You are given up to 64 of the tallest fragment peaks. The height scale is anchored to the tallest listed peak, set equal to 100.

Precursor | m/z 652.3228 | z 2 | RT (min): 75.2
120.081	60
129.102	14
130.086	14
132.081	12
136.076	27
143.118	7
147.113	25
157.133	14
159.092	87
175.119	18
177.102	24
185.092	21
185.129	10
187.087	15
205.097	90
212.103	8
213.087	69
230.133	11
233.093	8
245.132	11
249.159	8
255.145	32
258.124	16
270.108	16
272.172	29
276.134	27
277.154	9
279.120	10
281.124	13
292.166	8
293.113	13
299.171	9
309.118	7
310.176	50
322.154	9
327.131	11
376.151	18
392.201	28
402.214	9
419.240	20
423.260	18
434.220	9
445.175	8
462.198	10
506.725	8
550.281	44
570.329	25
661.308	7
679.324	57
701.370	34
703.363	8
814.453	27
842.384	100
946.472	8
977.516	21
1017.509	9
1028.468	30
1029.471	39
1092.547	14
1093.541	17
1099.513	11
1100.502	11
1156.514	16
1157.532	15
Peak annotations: {"120.081": "F immonium", "129.102": "y1-H2O", "130.086": "y1-NH3", "136.076": "Y immonium", "147.113": "y1", "212.103": "b3", "270.108": "int(GPD)", "292.166": "y2-H2O", "309.118": "b4-H2O", "310.176": "y2", "327.131": "b4", "376.151": "int(PDY)", "392.201": "int(LMF)", "423.260": "y3", "570.329": "y4", "701.370": "y5", "814.453": "y6", "977.516": "y7", "1092.547": "y8", "1093.541": "y8 isotope", "1157.532": "b10"}
Best candidate: GGPDYLMFLYK [firm]
Modifications: none; Precursor error: -0.6 ppm; Intensity explained: 32%; Protein: Putative cytochrome P450 136 (cyp136, P9WPM7); Organism: Mycobacterium tuberculosis; Precursor neutral mass: 1302.631 Da; Order not shown by the fragments: G1-P3
Looks chimeric with: FGAWYEMFPR (2+), giving y1 175.119, b2 205.097, y2 272.172, b3 276.134, y3 419.240, y4 550.281, y5 679.324, y6 842.384, y7 1028.468, y8 1099.513, y9 1156.514

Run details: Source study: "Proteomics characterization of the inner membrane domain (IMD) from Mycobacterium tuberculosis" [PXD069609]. This sample is of Mycobacterium tuberculosis TBR27 origin. The sample: material: inner membrane domain fraction; medium: Middlebrook 7H9 with OADC. Peptides were generated by digestion with trypsin. Acquisition instrument: Q Exactive.